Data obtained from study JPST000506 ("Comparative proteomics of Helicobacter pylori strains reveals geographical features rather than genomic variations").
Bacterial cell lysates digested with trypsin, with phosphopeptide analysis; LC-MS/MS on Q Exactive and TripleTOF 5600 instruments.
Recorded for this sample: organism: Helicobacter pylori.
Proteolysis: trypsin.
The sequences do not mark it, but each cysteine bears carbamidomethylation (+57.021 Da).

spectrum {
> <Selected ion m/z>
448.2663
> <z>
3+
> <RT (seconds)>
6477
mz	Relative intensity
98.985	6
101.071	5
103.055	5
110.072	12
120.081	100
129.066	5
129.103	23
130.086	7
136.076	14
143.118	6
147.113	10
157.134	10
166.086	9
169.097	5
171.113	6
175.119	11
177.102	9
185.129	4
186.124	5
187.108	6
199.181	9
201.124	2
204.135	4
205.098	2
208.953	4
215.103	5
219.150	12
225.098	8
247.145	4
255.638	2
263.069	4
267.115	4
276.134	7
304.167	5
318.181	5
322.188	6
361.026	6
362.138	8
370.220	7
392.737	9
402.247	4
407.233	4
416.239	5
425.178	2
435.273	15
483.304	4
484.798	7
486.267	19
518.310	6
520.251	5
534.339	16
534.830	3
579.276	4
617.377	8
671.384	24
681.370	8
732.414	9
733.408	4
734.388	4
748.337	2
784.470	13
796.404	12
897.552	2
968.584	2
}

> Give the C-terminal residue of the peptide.
Lysine (K).

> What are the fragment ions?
{"101.071": "a2", "120.081": "F immonium", "129.066": "b2", "129.103": "y1-H2O", "130.086": "y1-NH3", "143.118": "int(VA-CO)", "147.113": "y1", "157.134": "int(AL-CO)", "171.113": "int(VA)", "177.102": "int(GF-CO)", "185.129": "int(AL)", "186.124": "y2-H2O", "187.108": "y2-NH3", "204.135": "y2", "205.098": "int(GF)", "219.150": "int(FV-CO)", "247.145": "int(FV)", "276.134": "b3", "304.167": "int(GFV)", "318.181": "int(FVA)", "392.737": "y8^2", "484.798": "y10^2", "486.267": "y5", "671.384": "y7", "784.470": "y8", "897.552": "y9", "968.584": "y10"}

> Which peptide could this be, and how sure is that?
  AGFVALIGKPNAGK - confident, 99%
Looks chimeric with: RVNIETDMLVR, 3+, precursor 449.25. Ions: y1 175.119, b3 370.220, b4 483.304, y4 518.310, y6 734.388